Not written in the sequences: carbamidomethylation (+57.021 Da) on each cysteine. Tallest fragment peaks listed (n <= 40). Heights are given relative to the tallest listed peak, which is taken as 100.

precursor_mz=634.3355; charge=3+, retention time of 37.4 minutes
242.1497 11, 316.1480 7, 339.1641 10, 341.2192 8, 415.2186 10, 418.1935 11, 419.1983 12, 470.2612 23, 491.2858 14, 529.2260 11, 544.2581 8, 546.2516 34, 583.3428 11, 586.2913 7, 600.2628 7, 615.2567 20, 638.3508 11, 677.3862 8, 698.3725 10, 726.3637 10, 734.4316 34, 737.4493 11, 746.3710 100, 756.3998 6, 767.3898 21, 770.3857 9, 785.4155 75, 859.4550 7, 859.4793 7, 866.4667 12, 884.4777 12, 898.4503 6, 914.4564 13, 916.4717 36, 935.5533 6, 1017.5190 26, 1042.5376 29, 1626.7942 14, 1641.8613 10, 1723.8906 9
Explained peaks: 242.1497 -> b_2 | 316.1480 -> int. LDS | 341.2192 -> b_3 | 415.2186 -> int. LDSV | 418.1935 -> y_4 | 470.2612 -> b_4 | 529.2260 -> y_5-NH3 | 546.2516 -> y_5 | 583.3428 -> b_5 | 698.3725 -> b_6 | 746.3710 -> y_7 | 767.3898 -> b_7-H2O | 785.4155 -> b_7 | 859.4550 -> y_8 | 866.4667 -> b_8-H2O | 884.4777 -> b_8 | 898.4503 -> y_9-H2O | 916.4717 -> y_9 | 1017.5190 -> y_10 | 1042.5376 -> b_10
Proposed peptide: LQVELDSVTGLLSQS(-h2o)DSK, 0.30; or LQVELDSVTGLLSQSDS(-h2o)K, 0.30; or LQVELDSVTGLLSQSD(-h2o)SK, 0.30
The peaks do not settle the modification site.
Species: Mus musculus
Measured neutral mass: 1899.985 Da

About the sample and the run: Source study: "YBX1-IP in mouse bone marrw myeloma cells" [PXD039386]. Sampled organism(s): Mus musculus. Sample conditions: material: bone marrow myeloma cells; treatment: immunoprecipitation with anti-YBX1 antibody; extract: YBX1 immunoprecipitate, in-gel trypsin digest. Proteins were digested with trypsin. The fragmentation method was CID, and the measurements were made on Q Exactive HF.